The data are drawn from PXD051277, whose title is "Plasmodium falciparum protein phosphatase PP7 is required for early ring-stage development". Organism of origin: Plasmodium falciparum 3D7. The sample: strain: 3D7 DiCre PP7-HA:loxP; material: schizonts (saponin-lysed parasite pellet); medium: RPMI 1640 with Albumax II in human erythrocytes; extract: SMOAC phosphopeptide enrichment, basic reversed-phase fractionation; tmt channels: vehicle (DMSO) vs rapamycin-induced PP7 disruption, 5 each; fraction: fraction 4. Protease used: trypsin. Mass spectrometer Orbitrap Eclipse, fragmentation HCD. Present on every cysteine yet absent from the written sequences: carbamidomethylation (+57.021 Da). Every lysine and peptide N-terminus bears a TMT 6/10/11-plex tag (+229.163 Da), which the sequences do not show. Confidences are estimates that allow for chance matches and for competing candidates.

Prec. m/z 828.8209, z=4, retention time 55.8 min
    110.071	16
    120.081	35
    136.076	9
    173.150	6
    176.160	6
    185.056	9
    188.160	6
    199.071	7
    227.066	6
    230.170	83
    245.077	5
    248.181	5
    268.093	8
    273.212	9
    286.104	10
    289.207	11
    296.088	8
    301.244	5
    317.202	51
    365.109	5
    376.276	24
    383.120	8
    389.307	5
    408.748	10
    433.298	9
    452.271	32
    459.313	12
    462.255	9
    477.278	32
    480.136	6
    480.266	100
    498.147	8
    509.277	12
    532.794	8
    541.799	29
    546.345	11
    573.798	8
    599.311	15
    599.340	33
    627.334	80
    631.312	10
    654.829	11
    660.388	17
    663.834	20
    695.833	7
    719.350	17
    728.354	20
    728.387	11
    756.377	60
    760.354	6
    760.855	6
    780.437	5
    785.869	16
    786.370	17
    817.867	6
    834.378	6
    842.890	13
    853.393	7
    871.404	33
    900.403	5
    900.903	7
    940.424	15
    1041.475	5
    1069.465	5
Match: SYFEDS(ph)ES(ph)DDNDEEDEHRNSM(ox)K
Match confidence: very high
Modifications: phosphorylation on S6, phosphorylation on S8 and oxidation on M21
Formula: C122[13C]8H194N32[15N]2O61P2S
Calculated mass: 3311.2529 Da
Bonds covered: 12 of 21
Protein match: Splicing factor 3B subunit 2, putative (PF3D7_1461600, Q8IKL7)
Position in protein: 109-130
Protein's organism: Plasmodium falciparum
Order not fixed by the main ion series: S6-N11, H17-M21
What each peak is: 376.276 is y1; 509.277 is y6++; 573.798 is y7++; 631.312 is y8++; 695.833 is y9++; 760.354 is y10++; 817.867 is y11++; 317.202 is b1; 480.266 is b2; 627.334 is b3; 756.377 is b4; 871.404 is b5; 459.313 is y2-CH4SO; 546.345 is y3-CH4SO; 660.388 is y4-CH4SO; 477.278 is y6-CH4SO++; 541.799 is y7-CH4SO++; 599.311 is y8-CH4SO++; 663.834 is y9-CH4SO++; 728.354 is y10-CH4SO++; 785.869 is y11-CH4SO++; 462.255 is b2-H2O; 853.393 is b5-H2O; 940.424 is b6-H3PO4; 1069.465 is b7-H3PO4; 289.207 is a1; 452.271 is a2; 599.340 is a3; 728.387 is a4; 227.066 is int ED-H2O; 245.077 is int ED; 110.071 is H immonium; 120.081 is F immonium; 136.076 is Y immonium; 230.170 is whole tag; 760.855 is y10++ isotope; 786.370 is y11-CH4SO++ isotope